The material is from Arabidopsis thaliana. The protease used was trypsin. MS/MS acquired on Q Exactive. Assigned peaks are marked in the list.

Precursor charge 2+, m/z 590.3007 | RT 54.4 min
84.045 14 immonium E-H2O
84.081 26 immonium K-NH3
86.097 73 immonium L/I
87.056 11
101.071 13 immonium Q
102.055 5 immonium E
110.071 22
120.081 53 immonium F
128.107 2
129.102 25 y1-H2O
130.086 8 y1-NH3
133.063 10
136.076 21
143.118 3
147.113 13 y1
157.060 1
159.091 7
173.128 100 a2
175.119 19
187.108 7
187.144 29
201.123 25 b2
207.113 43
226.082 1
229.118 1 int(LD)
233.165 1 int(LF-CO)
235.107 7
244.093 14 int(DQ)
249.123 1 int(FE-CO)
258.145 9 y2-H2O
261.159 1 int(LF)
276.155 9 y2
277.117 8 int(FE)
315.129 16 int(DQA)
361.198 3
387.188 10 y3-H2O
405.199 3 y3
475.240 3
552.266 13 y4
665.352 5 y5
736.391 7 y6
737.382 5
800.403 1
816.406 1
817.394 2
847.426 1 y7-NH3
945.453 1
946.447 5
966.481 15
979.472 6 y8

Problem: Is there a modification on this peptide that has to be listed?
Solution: No, there is none to report.

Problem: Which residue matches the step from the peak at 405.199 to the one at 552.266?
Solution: The interval measures 147.067 and matches phenylalanine (F), residue mass 147.068.

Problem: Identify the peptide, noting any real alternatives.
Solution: SLDQALFEEK
Chance of being right: 0.99

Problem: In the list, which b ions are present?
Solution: b2.

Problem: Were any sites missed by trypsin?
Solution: Zero.